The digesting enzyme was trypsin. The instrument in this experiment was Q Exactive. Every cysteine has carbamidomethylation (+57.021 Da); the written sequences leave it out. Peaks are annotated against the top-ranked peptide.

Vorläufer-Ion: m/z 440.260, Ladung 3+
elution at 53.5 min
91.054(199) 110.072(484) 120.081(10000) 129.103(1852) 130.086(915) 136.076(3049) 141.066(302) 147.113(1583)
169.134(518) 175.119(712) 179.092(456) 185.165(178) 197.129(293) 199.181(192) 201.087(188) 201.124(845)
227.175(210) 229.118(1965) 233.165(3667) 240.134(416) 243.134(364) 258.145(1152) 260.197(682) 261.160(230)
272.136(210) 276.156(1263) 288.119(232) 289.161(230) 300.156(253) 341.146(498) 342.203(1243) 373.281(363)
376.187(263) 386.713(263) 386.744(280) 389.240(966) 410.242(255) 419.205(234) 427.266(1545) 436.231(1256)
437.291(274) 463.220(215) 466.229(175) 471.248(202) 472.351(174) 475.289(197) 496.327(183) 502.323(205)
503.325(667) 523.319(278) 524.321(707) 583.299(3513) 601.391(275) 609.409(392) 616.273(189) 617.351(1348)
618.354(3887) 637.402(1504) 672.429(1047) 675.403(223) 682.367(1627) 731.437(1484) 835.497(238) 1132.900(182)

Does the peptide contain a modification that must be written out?
Negative.

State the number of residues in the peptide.
Its length is 11 residues.

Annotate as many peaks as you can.
y1 = 175.119; y2 = 289.161; y3 = 436.231; y4 = 583.299; y5 = 682.367; b4 = 427.266; b5 = 524.321; b6 = 637.402; y2-NH3 = 272.136; y3-NH3 = 419.205; b4-NH3 = 410.242; a5 = 496.327; a6 = 609.409; Imm-F = 120.081

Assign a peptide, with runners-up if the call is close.
- KANLPIVFFNR, probability 99%

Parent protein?
D-galactose/methyl-galactoside binding periplasmic protein MglB (mglB, A0A0B7GP39, Treponema phagedenis), residues 105 to 115.